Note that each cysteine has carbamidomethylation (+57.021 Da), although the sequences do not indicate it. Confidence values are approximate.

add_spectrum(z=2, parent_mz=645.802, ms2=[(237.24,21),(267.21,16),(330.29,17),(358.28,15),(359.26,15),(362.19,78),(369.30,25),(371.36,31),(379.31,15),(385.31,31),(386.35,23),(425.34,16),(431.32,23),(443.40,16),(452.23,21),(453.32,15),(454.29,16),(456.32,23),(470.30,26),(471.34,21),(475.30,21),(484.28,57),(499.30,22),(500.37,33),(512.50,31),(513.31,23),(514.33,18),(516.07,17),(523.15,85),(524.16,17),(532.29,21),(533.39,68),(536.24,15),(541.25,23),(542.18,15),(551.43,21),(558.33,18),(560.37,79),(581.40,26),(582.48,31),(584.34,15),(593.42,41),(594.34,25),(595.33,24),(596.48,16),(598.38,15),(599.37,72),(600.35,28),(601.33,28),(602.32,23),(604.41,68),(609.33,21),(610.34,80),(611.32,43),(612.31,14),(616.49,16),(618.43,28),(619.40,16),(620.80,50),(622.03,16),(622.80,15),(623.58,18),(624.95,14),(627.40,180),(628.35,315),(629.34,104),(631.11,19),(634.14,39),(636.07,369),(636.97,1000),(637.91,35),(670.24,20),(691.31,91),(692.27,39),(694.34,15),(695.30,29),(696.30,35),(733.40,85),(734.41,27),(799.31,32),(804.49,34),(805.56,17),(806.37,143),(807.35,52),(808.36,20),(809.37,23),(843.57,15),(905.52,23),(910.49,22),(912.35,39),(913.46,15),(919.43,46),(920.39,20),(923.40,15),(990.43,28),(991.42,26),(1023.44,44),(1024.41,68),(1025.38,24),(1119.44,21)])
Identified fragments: 362.19 -> y3 +SQK | 475.30 -> y4 +L | 604.41 -> y5 +E | 733.40 -> y6 +E | 804.49 -> y7 +A | 905.52 -> y8 +T | 470.30 -> b4-NH3 | 541.25 -> b5-NH3 | 799.31 -> b7-NH3 | 912.35 -> b8-NH3 | 636.97 -> precursor-H2O++ | 734.41 -> y6 iso1 | 805.56 -> y7 iso1 | 913.46 -> b8-NH3 iso1
Best hit: QPCTAEELSQK 99%
Molecular formula: C52H87N15O21S; Monoisotopic mass: 1289.5922 Da; Intensity explained: 30%; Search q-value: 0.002; Order not fixed by the main ion series: Q1-C3, S9-K11

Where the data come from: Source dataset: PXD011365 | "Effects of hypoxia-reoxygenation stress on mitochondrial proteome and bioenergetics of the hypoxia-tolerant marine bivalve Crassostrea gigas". Sample organism: Magallana gigas. Proteolytic enzyme: trypsin. Expect fragment mass errors of up to 0.5 m/z.